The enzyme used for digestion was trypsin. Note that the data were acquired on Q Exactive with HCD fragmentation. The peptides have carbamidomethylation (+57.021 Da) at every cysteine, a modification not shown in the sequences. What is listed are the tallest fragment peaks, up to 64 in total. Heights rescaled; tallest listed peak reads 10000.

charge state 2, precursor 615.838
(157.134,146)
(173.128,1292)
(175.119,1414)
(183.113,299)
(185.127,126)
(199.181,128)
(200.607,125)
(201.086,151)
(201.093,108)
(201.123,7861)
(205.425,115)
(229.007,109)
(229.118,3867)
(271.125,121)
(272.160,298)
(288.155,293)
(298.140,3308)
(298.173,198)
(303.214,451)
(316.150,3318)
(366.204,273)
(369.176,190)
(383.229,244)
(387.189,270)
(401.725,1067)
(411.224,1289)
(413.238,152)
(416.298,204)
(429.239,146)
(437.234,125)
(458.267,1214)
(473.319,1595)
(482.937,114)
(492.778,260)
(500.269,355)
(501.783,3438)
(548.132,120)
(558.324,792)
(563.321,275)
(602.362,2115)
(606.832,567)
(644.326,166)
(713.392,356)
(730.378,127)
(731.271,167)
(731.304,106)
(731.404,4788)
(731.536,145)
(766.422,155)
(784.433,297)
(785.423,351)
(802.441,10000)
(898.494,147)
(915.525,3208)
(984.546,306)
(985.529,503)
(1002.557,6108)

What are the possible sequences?
DLSLAEEGLKR
Probability: 99%
Also possible: -

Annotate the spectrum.
175.119 is y1+ | 303.214 is y2+ | 416.298 is y3+ | 473.319 is y4+ | 602.362 is y5+ | 731.404 is y6+ | 366.204 is y6++ | 802.441 is y7+ | 401.725 is y7++ | 915.525 is y8+ | 458.267 is y8++ | 1002.557 is y9+ | 501.783 is y9++ | 558.324 is y10++ | 229.118 is b2+ | 316.150 is b3+ | 429.239 is b4+ | 500.269 is b5+ | 713.392 is y6-H2O+ | 784.433 is y7-H2O+ | 898.494 is y8-NH3+ | 984.546 is y9-H2O+ | 985.529 is y9-NH3+ | 492.778 is y9-H2O++ | 298.140 is b3-H2O+ | 411.224 is b4-H2O+ | 201.123 is a2+ | 288.155 is a3+ | 606.832 is precursor-H2O++ | 157.134 is int(LA-CO) | 185.127 is int(LA) | 201.086 is int(AE) | 272.160 is int(SLA)

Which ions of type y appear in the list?
y1, y2, y3, y4, y5, y6, y7, y8, y9 and y10.

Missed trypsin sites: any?
1 in total, after K10.

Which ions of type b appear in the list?
b2, b3, b4 and b5.

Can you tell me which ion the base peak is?
m/z 802.441 = y7+; the last 7 residues (AEEGLKR), charge 1+.